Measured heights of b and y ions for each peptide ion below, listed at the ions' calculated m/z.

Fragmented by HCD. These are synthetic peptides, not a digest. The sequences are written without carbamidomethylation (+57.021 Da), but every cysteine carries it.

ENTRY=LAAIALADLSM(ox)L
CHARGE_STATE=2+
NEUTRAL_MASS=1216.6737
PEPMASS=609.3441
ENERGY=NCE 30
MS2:
256.17:100.00 (b3)
185.13:64.99 (b2)
279.14:52.98 (y2)
440.29:50.98 (b5)
366.17:45.00 (y3)
369.25:31.01 (b4)
739.43:23.00 (b8)
132.10:16.00 (y1)
553.37:15.00 (b6)
665.32:13.00 (y6)
479.25:10.00 (y4)
849.44:9.00 (y8)
594.28:8.00 (y5)
778.40:8.00 (y7)
624.41:7.00 (b7)
852.52:4.00 (b9)
939.55:2.00 (b10)
962.52:2.00 (y9)
1033.56:1.00 (y10)
1086.59:1.00 (b11)
//

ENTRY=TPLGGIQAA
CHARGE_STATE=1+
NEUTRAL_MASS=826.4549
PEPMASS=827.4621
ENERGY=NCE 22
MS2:
738.41:100.00 (b8)
539.32:91.02 (b6)
667.38:81.98 (b7)
516.28:21.00 (y6)
629.36:16.00 (y7)
426.23:13.00 (b5)
289.15:9.00 (y3)
726.41:7.00 (y8)
369.21:5.00 (b4)
//

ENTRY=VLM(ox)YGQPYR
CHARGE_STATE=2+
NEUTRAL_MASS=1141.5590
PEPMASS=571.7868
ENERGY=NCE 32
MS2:
783.38:100.00 (y6)
620.32:62.01 (y5)
435.24:50.00 (y3)
930.41:50.00 (y7)
213.16:32.01 (b2)
360.20:18.99 (b3)
175.12:13.00 (y1)
465.71:13.00 (y7++)
563.29:10.00 (y4)
522.25:8.00 (y8++)
1043.50:5.00 (y8)
338.18:3.00 (y2)
//

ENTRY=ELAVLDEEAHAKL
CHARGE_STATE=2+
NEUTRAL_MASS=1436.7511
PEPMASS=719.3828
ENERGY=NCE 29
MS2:
1025.53:100.00 (y9)
314.17:71.00 (b3)
912.44:64.99 (y8)
243.13:47.00 (b2)
1195.63:35.01 (y11)
1124.59:34.01 (y10)
413.24:20.00 (b4)
468.29:16.00 (y4)
598.32:16.00 (y11++)
797.42:15.00 (y7)
539.33:12.00 (y5)
331.23:9.00 (y3)
513.27:9.00 (y9++)
562.80:9.00 (y10++)
668.37:9.00 (y6)
260.20:8.00 (y2)
526.32:3.00 (b5)
653.84:3.00 (b12++)
654.86:3.00 (y12++)
1107.53:3.00 (b10)
1178.57:3.00 (b11)
132.10:1.00 (y1)
456.72:1.00 (y8++)
899.44:1.00 (b8)
//

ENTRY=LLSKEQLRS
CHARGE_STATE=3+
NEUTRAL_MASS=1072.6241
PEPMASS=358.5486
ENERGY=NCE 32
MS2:
632.34:100.00 (y5)
503.29:35.01 (y4)
380.72:25.00 (y6++)
424.24:23.00 (y7++)
847.46:18.01 (y7)
760.43:17.00 (y6)
375.24:10.00 (y3)
262.15:6.00 (y2)
480.78:5.00 (y8++)
227.18:2.00 (b2)
//

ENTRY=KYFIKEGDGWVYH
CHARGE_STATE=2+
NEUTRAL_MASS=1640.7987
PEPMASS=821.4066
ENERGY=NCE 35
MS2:
156.08:100.00 (y1)
319.14:48.00 (y2)
439.23:10.00 (b3)
1090.50:10.00 (y9)
552.32:9.00 (b4)
418.21:8.00 (y3)
661.31:7.00 (y5)
833.36:7.00 (y7)
292.17:6.00 (b2)
962.40:6.00 (y8)
680.41:4.00 (b5)
1203.58:4.00 (y10)
1224.60:4.00 (b10)
545.75:3.00 (y9++)
981.50:3.00 (b8)
1323.67:3.00 (b11)
604.29:2.00 (y4)
809.46:2.00 (b6)
1350.65:2.00 (y11)
602.29:1.00 (y10++)
675.83:1.00 (y11++)
757.36:1.00 (y12++)
1038.53:1.00 (b9)
//

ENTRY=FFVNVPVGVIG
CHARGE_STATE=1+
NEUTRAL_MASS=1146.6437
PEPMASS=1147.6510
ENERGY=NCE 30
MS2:
541.33:100.00 (y6)
508.26:58.98 (b4)
295.14:56.98 (b2)
607.32:47.00 (b5)
394.21:33.01 (b3)
189.12:13.00 (y2)
959.53:10.00 (b9)
860.47:8.00 (b8)
640.40:7.00 (y7)
345.21:6.00 (y4)
704.38:5.00 (b6)
//

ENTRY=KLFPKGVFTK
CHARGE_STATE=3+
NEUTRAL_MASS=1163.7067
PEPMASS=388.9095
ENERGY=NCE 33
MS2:
551.32:100.00 (y5)
388.74:67.52 (y7++)
776.47:62.52 (y7)
395.23:60.01 (y3)
248.16:57.51 (y2)
147.11:50.00 (y1)
679.41:37.52 (y6)
462.27:20.01 (y8++)
494.30:10.00 (y4)
242.19:5.00 (b2)
340.21:5.00 (y6++)
486.31:5.00 (b4)
518.81:5.00 (y9++)
614.40:5.00 (b5)
923.53:2.50 (y8)
//

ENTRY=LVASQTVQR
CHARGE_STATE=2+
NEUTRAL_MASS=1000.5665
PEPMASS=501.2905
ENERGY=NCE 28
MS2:
789.42:100.00 (y7)
213.16:79.00 (b2)
718.38:25.00 (y6)
503.29:15.00 (y4)
284.20:14.00 (b3)
631.35:9.00 (y5)
175.12:6.00 (y1)
303.18:6.00 (y2)
395.21:6.00 (y7++)
402.25:6.00 (y3)
888.49:6.00 (y8)
359.70:4.00 (y6++)
444.75:4.00 (y8++)
316.18:3.00 (y5++)
371.23:3.00 (b4)
//